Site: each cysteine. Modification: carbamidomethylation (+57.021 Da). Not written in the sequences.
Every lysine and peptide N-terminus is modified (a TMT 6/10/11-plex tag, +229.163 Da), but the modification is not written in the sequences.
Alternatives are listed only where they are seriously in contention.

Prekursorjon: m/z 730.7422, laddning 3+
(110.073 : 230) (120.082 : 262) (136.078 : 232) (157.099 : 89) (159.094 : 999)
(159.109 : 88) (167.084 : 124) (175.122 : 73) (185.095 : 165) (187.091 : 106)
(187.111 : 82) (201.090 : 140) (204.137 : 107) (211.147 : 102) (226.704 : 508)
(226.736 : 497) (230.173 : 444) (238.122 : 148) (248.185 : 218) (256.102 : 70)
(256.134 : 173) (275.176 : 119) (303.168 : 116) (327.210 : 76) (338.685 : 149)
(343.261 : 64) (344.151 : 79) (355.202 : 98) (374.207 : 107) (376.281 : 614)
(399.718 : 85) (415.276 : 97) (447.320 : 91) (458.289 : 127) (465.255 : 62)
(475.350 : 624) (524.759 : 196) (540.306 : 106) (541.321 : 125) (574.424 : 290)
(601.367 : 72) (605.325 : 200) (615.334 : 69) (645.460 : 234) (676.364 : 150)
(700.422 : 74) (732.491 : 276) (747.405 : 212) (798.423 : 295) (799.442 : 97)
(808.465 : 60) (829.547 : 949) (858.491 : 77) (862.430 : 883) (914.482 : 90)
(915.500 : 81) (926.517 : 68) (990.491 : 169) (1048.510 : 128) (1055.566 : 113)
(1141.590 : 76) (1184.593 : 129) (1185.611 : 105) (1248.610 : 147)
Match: DLM(ox)AADWAELPSAVVK
Certainty: 99%
Elemental formula: C93[13C]8H162N20[15N]2O29S
Monoisotopic mass: 2189.1808 Da
Share of listed intensity explained: 64%
Cleavages seen: 13 of 15
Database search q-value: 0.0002
Measured neutral mass: 2189.205 Da
Residues whose order the peaks leave open: D1-L2, A8-E9
Peak assignments: 157.10 internal PS-CO, 159.09 imm. W, 167.08 internal PS-H2O, 185.10 internal PS, 201.09 internal AE, 211.15 internal LP, 230.17 tag ion, 238.12 internal PSA-H2O, 256.13 internal PSA, 355.20 internal PSAV, 376.28 y1, 415.28 y6^2, 458.29 b2, 475.35 y2, 541.32 b3-CH4SO, 574.42 y3, 605.33 b3, 645.46 y4, 676.36 b4, 732.49 y5, 747.41 b5, 798.42 b6-CH4SO, 829.55 y6, 862.43 b6, 1048.51 b7, 1055.57 b8-CH4SO, 1184.59 b9-CH4SO, 1185.61 b9-CH4SO isotope, 1248.61 b9

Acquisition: This one is from Arabidopsis thaliana. Experimental condition: material: whole seedlings. The enzyme used for digestion was trypsin. MS/MS on Q Exactive, fragmentation by HCD.